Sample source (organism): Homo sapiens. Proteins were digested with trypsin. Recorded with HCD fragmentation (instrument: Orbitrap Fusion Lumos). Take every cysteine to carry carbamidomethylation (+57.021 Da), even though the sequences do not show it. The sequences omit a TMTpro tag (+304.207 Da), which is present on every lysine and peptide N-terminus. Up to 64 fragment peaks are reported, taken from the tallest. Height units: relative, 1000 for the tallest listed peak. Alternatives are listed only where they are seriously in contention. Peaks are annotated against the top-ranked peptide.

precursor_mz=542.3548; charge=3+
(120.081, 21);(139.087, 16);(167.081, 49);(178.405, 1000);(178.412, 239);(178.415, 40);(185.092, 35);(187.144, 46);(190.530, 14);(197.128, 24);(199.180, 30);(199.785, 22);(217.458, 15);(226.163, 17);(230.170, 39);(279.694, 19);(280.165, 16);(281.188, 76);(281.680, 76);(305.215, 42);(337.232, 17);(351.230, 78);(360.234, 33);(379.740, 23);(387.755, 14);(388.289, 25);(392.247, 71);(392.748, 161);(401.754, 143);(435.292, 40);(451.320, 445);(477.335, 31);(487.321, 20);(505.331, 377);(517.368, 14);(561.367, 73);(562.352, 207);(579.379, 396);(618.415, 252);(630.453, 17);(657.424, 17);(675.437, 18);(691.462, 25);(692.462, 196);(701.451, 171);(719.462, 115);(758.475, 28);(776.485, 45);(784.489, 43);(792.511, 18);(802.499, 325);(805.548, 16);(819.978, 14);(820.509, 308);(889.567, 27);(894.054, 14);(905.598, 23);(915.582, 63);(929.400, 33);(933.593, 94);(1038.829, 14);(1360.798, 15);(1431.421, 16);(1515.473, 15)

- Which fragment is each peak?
  y1++ (226.163) | y2-NH3++ (281.680) | intact tag (305.215) | b1+ (392.247) | y1+ (451.320) | a2+ (477.335) | b2-H2O+ (487.321) | b2+ (505.331) | y2-H2O+ (561.367) | y2-NH3+ (562.352) | y2+ (579.379) | b3+ (618.415) | y3-NH3+ (675.437) | y3+ (692.462) | b4-H2O+ (701.451) | b4+ (719.462) | a5+ (792.511) | b5-H2O+ (802.499) | y4+ (805.548) | b5+ (820.509) | y5-NH3+ (889.567) | a6+ (905.598) | b6-H2O+ (915.582) | b6+ (933.593)

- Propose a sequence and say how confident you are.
  SILTTLIQK, probability 0.99

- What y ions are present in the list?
  y1, y2, y3 and y4.

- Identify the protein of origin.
  Nesprin-2 (SYNE2, Q8WXH0), residues 1545 to 1553.

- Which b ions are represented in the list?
  b1, b2, b3, b4, b5 and b6.

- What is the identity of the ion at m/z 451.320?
  m/z 451.320 corresponds to y1+, i.e. the last residue (K), charge 1+.